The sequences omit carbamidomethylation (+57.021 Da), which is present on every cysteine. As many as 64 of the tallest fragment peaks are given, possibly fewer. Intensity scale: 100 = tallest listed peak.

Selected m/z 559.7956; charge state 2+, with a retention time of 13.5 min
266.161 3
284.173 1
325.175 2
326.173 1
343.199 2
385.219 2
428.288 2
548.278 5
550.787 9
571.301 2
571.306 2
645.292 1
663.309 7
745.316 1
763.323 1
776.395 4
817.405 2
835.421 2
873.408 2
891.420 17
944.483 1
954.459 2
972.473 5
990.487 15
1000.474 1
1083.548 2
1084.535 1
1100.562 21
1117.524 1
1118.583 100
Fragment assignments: y2-H2O = 266.161, y2 = 284.173, b3-NH3 = 326.173, b3 = 343.199, y3 = 385.219, y4 = 548.278, prec-H2O²⁺ = 550.787, b5 = 571.306, y5-H2O = 645.292, y5 = 663.309, y6 = 776.395, b7-H2O = 817.405, b7 = 835.421, y7-H2O = 873.408, y7 = 891.420, a8 = 944.483, b8-H2O = 954.459, b8 = 972.473, y8 = 990.487, prec = 1118.583
Best hit: KVDIDYTHK
Confidence in the match: very high, 99%
Modified residues: none | Chemical formula: C50H79N13O16 | Error: -0.1 ppm | Explained intensity: 84% | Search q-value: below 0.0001 | Protein: Elongation factor G (fusA, B8H414) | Protein positions: 490-498 | Organism: Caulobacter vibrioides | Neutral mass: 1117.577 Da | Order not shown by the fragments: none

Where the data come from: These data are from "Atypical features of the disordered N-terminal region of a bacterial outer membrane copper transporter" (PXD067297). In terms of species, the sample is from Caulobacter vibrioides NA1000. Sample details: strain: NA1000; medium: PYE. Proteolysis: trypsin. The mass spectrometer used for acquisition was timsTOF Pro.